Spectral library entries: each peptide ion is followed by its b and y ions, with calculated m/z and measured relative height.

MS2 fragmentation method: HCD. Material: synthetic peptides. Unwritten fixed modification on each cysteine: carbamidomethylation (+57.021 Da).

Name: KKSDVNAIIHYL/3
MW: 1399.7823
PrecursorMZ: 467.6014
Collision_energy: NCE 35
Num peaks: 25
129.102 24 b2++
132.102 9 y1+
230.132 11 b4++
257.197 9 b2+
273.158 1 y4++
279.666 2 b5++
295.165 26 y2+
329.700 5 y5++
336.687 3 b6++
344.229 3 b3+
372.206 6 b7++
428.748 3 b8++
432.224 100 y3+
459.256 29 b4+
529.287 1 y9++
545.308 69 y4+
553.819 3 b10++
558.325 24 b5+
658.392 24 y5+
672.367 12 b6+
729.429 20 y6+
743.405 23 b7+
843.472 6 y7+
856.489 5 b8+
969.573 5 b9+

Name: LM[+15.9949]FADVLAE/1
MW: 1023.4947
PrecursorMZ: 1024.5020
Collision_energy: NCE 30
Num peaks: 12
148.060 2 y1+
219.098 4 y2+
261.127 100 b2+
408.195 51 b3+
431.250 3 y4+
479.232 28 b4+
546.277 25 y5+
594.259 72 b5+
693.328 53 b6+
764.383 13 y7+
806.412 13 b7+
877.449 4 b8+

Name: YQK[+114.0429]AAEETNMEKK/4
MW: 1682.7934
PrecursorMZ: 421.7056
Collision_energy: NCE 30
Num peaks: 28
138.108 6 y2++
147.113 52 y1+
267.637 18 b3++
268.149 14 y4++
275.208 91 y2+
292.129 92 b2+
303.156 9 b4++
325.171 22 y5++
360.506 4 y9+++
375.694 57 y6++
384.185 6 y10+++
403.196 15 b6++
404.250 46 y3+
440.216 52 y7++
464.898 8 y11+++
504.737 53 y8++
534.267 23 b3+
535.291 100 y4+
540.255 64 y9++
575.774 60 y10++
605.304 9 b4+
649.334 89 y5+
676.341 8 b5+
750.381 94 y6+
879.424 64 y7+
1008.467 18 y8+
1079.504 10 y9+
1150.541 9 y10+

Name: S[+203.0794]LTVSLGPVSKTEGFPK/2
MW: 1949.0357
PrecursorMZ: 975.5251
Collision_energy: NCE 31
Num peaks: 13
244.166 39 y2+
448.255 5 y4+
573.811 6 y11++
630.353 6 y12++
673.869 18 y13++
723.404 17 y14++
773.927 27 y15++
893.473 13 y8+
1089.594 49 y10+
1146.615 100 y11+
1259.699 21 y12+
1346.731 40 y13+
1445.800 4 y14+

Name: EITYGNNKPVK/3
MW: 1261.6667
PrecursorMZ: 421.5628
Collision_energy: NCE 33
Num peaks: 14
147.113 47 y1+
246.181 10 y2+
293.190 3 y5++
343.234 56 y3+
344.182 2 b3+
350.211 9 y6++
378.722 69 y7++
460.253 59 y8++
471.329 10 y4+
510.777 23 y9++
585.372 15 y5+
699.415 13 y6+
756.436 100 y7+
919.500 9 y8+

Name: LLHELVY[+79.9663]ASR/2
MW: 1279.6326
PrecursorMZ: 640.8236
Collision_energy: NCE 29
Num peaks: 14
175.119 5 y1+
262.151 1 y2+
333.188 1 y3+
364.234 16 b3+
493.277 9 b4+
527.740 100 y8++
576.218 9 y4+
584.282 13 y9++
606.361 7 b5+
675.286 13 y5+
705.429 3 b6+
788.370 23 y6+
917.413 21 y7+
1054.472 12 y8+